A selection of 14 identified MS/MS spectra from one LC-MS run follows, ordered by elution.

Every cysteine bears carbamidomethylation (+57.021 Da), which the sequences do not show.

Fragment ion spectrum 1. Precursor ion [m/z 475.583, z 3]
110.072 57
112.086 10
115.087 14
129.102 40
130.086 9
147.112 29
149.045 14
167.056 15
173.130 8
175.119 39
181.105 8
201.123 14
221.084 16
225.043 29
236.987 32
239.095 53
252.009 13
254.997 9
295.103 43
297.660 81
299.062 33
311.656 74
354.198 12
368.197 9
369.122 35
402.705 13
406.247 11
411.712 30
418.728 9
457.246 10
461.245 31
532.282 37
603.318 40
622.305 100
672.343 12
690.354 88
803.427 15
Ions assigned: immonium H at 110.072 | immonium R-NH3 at 112.086 | a2 at 115.087 | y1 at 175.119 | internal LS at 201.123 | b6++ at 311.656 | b7++ at 368.197 | b8-H2O++ at 402.705 | b8++ at 411.712 | y4 at 461.245 | y5 at 532.282 | y6 at 603.318 | b6 at 622.305 | y7-H2O at 672.343 | y7 at 690.354 | y8 at 803.427
Rank 1: AADRAHLSAAQSAR
Confidence: 0.90
Matched intensity: 53%
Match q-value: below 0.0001
Organism: Frankia alni
Observed mass: 1423.727 Da
Residues whose order the peaks leave open: A1-H6, Q11-A13

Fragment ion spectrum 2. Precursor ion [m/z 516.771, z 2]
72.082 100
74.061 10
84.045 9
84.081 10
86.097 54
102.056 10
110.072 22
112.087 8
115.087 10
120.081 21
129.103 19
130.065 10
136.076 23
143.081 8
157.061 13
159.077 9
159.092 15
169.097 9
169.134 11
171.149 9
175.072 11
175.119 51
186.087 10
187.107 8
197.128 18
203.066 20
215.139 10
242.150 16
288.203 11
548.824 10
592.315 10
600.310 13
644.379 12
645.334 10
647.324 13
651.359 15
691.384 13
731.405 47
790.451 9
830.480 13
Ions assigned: immonium V at 72.082 | immonium E-H2O at 84.045 | immonium L/I at 86.097 | immonium E at 102.056 | immonium R-NH3 at 112.087 | internal VS-H2O at 169.097 | a2 at 175.072 | y1 at 175.119 | internal VS at 187.107 | b2 at 203.066 | y2 at 288.203 | y5 at 644.379 | y6 at 731.405 | y7 at 830.480
Rank 1: SDVSENLIR
Confidence: 0.99
Matched intensity: 52%
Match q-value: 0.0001
Organism: Frankia alni
Observed mass: 1031.527 Da
Residues whose order the peaks leave open: S1-D2, E5-L7

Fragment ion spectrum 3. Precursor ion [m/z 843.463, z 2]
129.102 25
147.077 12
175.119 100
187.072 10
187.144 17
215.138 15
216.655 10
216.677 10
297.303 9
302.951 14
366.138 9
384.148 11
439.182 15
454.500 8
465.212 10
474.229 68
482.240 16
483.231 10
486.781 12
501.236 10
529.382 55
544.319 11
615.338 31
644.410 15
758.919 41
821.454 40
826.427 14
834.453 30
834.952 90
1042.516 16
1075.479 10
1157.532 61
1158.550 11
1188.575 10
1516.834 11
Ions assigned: y1 at 175.119 | internal EG at 187.072 | a2 at 187.144 | b2 at 215.138 | y8++ at 486.781 | y4 at 529.382 | y10++ at 615.338 | y5 at 644.410 | p-H2O++ at 834.453 | p-NH3++ at 834.952 | b9 at 1042.516 | b10 at 1157.532
Rank 1: TLLEQEGRDDLKLR
Confidence: 0.90
Matched intensity: 54%
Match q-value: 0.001
Organism: Frankia alni
Observed mass: 1684.911 Da
Residues whose order the peaks leave open: T1-L2, L3-E4, Q5-E6, G7-D9, L11-L13

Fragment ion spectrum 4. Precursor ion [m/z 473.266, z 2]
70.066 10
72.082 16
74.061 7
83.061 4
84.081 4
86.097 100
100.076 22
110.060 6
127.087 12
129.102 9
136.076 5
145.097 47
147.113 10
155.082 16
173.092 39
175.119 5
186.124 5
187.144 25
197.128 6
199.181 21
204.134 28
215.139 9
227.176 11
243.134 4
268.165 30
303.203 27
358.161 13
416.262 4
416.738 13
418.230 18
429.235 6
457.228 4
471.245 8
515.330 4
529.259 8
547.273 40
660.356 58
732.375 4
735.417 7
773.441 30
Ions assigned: immonium V at 72.082 | immonium T at 74.061 | immonium K-NH3 at 84.081 | immonium L/I at 86.097 | y1-H2O at 129.102 | a2 at 145.097 | y1 at 147.113 | b2-H2O at 155.082 | b2 at 173.092 | y2-H2O at 186.124 | internal TL-CO at 187.144 | internal TL-H2O at 197.128 | internal LL-CO at 199.181 | y2 at 204.134 | internal TL at 215.139 | internal LL at 227.176 | internal LE at 243.134 | b3-H2O at 268.165 | y3 at 303.203 | internal LED at 358.161 | y4 at 418.230 | y8-NH3++ at 429.235 | internal LEDV at 457.228 | internal LLED at 471.245 | y5-H2O at 529.259 | y5 at 547.273 | y6 at 660.356 | y7 at 773.441
Rank 1: ATLLEDVGK
Confidence: 0.99
Matched intensity: 86%
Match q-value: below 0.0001
Organism: Frankia alni
Observed mass: 944.517 Da
Residues whose order the peaks leave open: A1-T2

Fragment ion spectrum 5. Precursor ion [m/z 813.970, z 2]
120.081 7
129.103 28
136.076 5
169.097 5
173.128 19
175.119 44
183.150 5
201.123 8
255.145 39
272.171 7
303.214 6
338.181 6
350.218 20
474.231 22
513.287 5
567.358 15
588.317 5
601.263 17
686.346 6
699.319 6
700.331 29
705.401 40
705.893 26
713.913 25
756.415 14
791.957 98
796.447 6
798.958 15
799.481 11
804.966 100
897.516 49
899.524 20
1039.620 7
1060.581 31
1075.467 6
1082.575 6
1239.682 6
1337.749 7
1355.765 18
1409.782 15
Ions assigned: immonium Y at 136.076 | a2 at 173.128 | y1 at 175.119 | b2 at 201.123 | y2-NH3 at 255.145 | y2 at 272.171 | b5 at 567.358 | y6 at 588.317 | y13-NH3++ at 705.401 | y13++ at 713.913 | p-H2O++ at 804.966 | y9 at 897.516 | b9 at 1039.620 | y10 at 1060.581 | b13-H2O at 1337.749 | b13 at 1355.765 | y13-NH3 at 1409.782
Rank 1: VTPLRYPVLTAGSPR
Confidence: 0.90
Matched intensity: 54%
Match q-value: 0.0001
Organism: Frankia alni
Observed mass: 1625.925 Da
Residues whose order the peaks leave open: V1-T2, P3-R5, P7-L9, T10-S13

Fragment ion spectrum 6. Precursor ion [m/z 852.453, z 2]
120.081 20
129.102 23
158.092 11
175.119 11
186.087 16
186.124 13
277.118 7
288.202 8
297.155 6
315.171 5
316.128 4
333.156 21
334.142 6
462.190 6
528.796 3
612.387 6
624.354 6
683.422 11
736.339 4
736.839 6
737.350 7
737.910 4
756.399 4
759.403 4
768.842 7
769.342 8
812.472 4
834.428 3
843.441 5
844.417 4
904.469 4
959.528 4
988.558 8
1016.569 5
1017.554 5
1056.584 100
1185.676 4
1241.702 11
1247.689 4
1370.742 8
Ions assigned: immonium F at 120.081 | a2 at 158.092 | y1 at 175.119 | b2 at 186.087 | internal GK at 186.124 | internal FE at 277.118 | y2 at 288.202 | internal AGPA at 297.155 | b3-NH3 at 316.128 | b3 at 333.156 | internal FEG at 334.142 | y10++ at 528.796 | y6 at 612.387 | y7 at 683.422 | y14++ at 759.403 | y8 at 812.472 | p-NH3++ at 843.441 | y9 at 959.528 | y10 at 1056.584 | y12 at 1241.702 | y13 at 1370.742
Rank 1: NAFEGKPFEAGPAVLR with an M+1 precursor
Confidence: 0.90
Matched intensity: 71%
Observed mass: 1702.891 Da (M+1 peak)
Residues whose order the peaks leave open: N1-A2, G5-K6, G11-V14

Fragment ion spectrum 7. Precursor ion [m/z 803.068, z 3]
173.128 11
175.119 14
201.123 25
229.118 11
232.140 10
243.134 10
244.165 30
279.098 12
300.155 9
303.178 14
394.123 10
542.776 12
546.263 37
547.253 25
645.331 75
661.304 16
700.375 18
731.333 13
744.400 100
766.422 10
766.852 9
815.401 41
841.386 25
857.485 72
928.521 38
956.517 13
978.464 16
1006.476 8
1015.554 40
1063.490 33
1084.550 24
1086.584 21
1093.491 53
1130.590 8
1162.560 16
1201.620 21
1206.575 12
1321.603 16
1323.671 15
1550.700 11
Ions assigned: y1 at 175.119 | internal DL-CO at 201.123 | internal DL at 229.118 | y2 at 232.140 | internal DY at 279.098 | internal LDA at 300.155 | y3 at 303.178 | internal DYD at 394.123 | y5 at 546.263 | b10++ at 547.253 | y6 at 645.331 | b12++ at 661.304 | b7 at 700.375 | b14-H2O++ at 731.333 | y7 at 744.400 | b15-H2O++ at 766.852 | b8 at 815.401 | y8 at 857.485 | y9 at 928.521 | b9 at 978.464 | y10 at 1015.554 | y11 at 1086.584 | b10 at 1093.491 | y12 at 1201.620 | b11 at 1206.575 | b12 at 1321.603 | b15 at 1550.700
Rank 1: VRQTSGADYDLDASAIVVNEAGR
Confidence: 0.99
Matched intensity: 77%
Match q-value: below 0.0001
Organism: Frankia alni
Observed mass: 2406.182 Da
Residues whose order the peaks leave open: V1-A7, N19-E20

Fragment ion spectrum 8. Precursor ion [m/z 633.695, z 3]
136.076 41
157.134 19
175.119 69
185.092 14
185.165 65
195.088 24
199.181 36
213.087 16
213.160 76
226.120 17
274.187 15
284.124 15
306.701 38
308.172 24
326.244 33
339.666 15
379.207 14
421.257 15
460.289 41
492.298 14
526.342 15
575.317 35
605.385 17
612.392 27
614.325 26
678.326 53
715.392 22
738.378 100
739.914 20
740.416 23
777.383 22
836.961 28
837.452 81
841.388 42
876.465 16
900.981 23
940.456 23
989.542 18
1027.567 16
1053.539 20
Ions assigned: immonium Y at 136.076 | y1 at 175.119 | a2 at 199.181 | internal LGH at 308.172 | b4 at 421.257 | y4 at 460.289 | y5 at 575.317 | b6 at 605.385 | y6 at 738.378 | y13++ at 739.914 | y13++ iso1 at 740.416 | y15++ at 836.961 | y7 at 837.452
Rank 1: LLGHLALTDKVYDATIR
Confidence: 0.99
Matched intensity: 43%
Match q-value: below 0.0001
Organism: Frankia alni
Observed mass: 1898.063 Da
Residues whose order the peaks leave open: G3-H4, L5-A6, L7-K10, A14-I16
Apparently also in the isolation window: LVLVYPM[+15.9949]TTGR, charge 2, m/z 633.35; its peaks: b2 at 213.160 | b3 at 326.244 | y6 at 678.326 | y7 at 841.388 | y8 at 940.456 | y9 at 1053.539

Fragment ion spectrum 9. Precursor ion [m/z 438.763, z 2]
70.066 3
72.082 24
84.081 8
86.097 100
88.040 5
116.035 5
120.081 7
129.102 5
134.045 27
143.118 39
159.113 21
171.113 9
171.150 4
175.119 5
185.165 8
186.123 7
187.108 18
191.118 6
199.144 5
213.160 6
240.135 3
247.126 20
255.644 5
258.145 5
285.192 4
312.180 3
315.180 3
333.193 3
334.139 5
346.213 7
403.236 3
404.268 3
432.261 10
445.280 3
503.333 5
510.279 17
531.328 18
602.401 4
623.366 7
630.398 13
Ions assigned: immonium V at 72.082 | immonium K-NH3 at 84.081 | immonium L/I at 86.097 | immonium D at 88.040 | y1-H2O at 116.035 | immonium F at 120.081 | y1 at 134.045 | internal VV-CO at 171.150 | internal VL-CO at 185.165 | b2 at 186.123 | internal VV at 199.144 | internal VL at 213.160 | y2 at 247.126 | b3-H2O at 315.180 | b3 at 333.193 | internal FVV at 346.213 | a4 at 404.268 | b4 at 432.261 | internal FVVV at 445.280 | a5 at 503.333 | b5 at 531.328 | a6 at 602.401 | b6 at 630.398
Rank 1: GKFVVVLD
Confidence: 0.99
Matched intensity: 65%
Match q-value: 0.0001
Organism: Frankia alni
Observed mass: 875.511 Da
Residues whose order the peaks leave open: G1-K2

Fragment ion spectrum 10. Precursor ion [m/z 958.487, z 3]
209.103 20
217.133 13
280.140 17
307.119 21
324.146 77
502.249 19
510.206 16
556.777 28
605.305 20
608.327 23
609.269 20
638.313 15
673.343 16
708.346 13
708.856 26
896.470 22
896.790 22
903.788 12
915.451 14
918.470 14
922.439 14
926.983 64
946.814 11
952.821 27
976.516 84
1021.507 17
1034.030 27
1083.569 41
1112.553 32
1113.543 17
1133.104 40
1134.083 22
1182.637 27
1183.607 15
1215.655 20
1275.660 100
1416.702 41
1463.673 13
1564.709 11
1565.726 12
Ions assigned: b2 at 324.146 | b9-H2O++ at 502.249 | b4 at 510.206 | y10++ at 608.327 | b5 at 609.269 | b6 at 708.346 | y25+++ at 896.470 | y17-NH3++ at 918.470 | b8 at 922.439 | y17++ at 926.983 | p-NH3+++ at 952.821 | y18++ at 976.516 | b9 at 1021.507 | y19++ at 1034.030 | y20++ at 1083.569 | y21++ at 1133.104 | y22++ at 1182.637 | y10 at 1215.655 | y24++ at 1275.660
Rank 1: WHGEVVVDVPPGSLADEGPVYERPLR
Confidence: 0.90
Matched intensity: 63%
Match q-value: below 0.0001
Organism: Frankia alni
Observed mass: 2872.439 Da
Residues whose order the peaks leave open: G3-E4, P10-D16, E17-R26

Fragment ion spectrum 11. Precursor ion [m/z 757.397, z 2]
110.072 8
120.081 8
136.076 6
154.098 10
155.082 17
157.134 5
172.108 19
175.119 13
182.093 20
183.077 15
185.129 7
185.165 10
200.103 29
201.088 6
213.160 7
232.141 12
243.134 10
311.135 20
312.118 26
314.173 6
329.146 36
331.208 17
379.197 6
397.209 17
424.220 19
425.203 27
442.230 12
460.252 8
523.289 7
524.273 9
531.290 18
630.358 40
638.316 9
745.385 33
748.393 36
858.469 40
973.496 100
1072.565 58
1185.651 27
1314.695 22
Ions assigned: a2 at 172.108 | y1 at 175.119 | b2-H2O at 182.093 | b2-NH3 at 183.077 | internal LV-CO at 185.165 | b2 at 200.103 | internal AE at 201.088 | internal LV at 213.160 | y2 at 232.141 | internal EL at 243.134 | b3-H2O at 311.135 | b3-NH3 at 312.118 | internal AEL at 314.173 | b3 at 329.146 | y3 at 331.208 | b4-H2O at 424.220 | b4-NH3 at 425.203 | b4 at 442.230 | y4 at 460.252 | b5-H2O at 523.289 | b5-NH3 at 524.273 | y5 at 531.290 | y6 at 630.358 | b6-H2O at 638.316 | y7 at 745.385 | p-H2O++ at 748.393 | y8 at 858.469 | y9 at 973.496 | y10 at 1072.565 | y11 at 1185.651 | y12 at 1314.695
Rank 1: QAELVDLDVAEVGR
Confidence: 0.99
Matched intensity: 89%
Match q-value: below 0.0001
Organism: Frankia alni
Observed mass: 1512.779 Da
Residues whose order the peaks leave open: Q1-A2

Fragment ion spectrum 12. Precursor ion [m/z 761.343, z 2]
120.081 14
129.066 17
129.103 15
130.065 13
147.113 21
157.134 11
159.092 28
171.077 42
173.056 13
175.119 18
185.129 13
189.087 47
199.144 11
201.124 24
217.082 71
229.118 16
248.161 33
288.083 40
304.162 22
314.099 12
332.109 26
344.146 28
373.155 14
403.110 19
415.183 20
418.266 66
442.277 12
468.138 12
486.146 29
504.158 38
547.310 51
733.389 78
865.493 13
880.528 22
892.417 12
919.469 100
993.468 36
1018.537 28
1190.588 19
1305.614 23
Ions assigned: y1-H2O at 129.103 | y1 at 147.113 | immonium W at 159.092 | internal DG at 173.056 | a2 at 189.087 | b2 at 217.082 | y2 at 248.161 | internal DDG at 288.083 | b3-H2O at 314.099 | b3 at 332.109 | internal DDGD at 403.110 | y4 at 418.266 | b5-H2O at 486.146 | b5 at 504.158 | y5 at 547.310 | y6 at 733.389 | y7 at 919.469 | y8 at 1018.537 | y10 at 1190.588 | y11 at 1305.614
Rank 1: TDDGDVWWEGLTK
Confidence: 0.99
Matched intensity: 67%
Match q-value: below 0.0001
Organism: Frankia alni
Observed mass: 1520.671 Da
Residues whose order the peaks leave open: T1-D2, G4-D5, G10-L11

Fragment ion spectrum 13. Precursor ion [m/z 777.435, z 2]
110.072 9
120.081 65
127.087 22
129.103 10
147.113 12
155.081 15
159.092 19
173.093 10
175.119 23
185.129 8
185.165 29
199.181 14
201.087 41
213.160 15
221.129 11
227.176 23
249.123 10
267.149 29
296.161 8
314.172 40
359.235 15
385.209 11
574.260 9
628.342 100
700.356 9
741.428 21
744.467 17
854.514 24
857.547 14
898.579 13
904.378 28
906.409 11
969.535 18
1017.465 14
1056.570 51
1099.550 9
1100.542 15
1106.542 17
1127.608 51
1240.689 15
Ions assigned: internal PG-CO at 127.087 | internal PG at 155.081 | a2 at 173.093 | y1 at 175.119 | internal AL at 185.129 | internal LL-CO at 199.181 | b2 at 201.087 | internal LL at 227.176 | b3-H2O at 296.161 | b3 at 314.172 | y6 at 628.342 | b7 at 700.356 | y7 at 741.428 | y8 at 854.514 | y9 at 969.535 | y10 at 1056.570 | y11 at 1127.608 | y12 at 1240.689
Rank 1: EALLASDLIPGDLAR
Confidence: 0.90
Matched intensity: 56%
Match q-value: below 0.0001
Organism: Frankia alni
Observed mass: 1552.855 Da
Residues whose order the peaks leave open: E1-A2, P10-A14

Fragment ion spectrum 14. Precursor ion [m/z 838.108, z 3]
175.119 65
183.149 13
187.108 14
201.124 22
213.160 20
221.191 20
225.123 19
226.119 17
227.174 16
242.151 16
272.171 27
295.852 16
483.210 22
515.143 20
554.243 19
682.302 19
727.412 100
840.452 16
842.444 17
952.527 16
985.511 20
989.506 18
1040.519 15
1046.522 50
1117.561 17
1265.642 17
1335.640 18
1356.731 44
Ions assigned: y1 at 175.119 | internal LV at 213.160 | b2 at 225.123 | internal AGL at 242.151 | y2 at 272.171 | b4 at 483.210 | b5 at 554.243 | b7 at 682.302 | y7 at 727.412 | y8 at 842.444 | y9 at 989.506 | y10 at 1046.522 | y11 at 1117.561
Rank 1: [-17.0265]-QLEEAAGLVIGLAFAGFDPSSAIPR
Confidence: 0.90
Matched intensity: 59%
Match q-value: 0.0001
Organism: Frankia alni
Observed mass: 2511.302 Da
Residues whose order the peaks leave open: Q1-L2, A6-G7, L8-F14, P19-I23

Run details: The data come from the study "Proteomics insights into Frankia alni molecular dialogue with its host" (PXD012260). Source species: Frankia alni ACN14a. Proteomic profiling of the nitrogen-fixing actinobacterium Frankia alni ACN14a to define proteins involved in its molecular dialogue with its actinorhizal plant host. Recorded for this sample: strain: ACN14a. enzyme=trypsin. Acquisition was done on Q Exactive.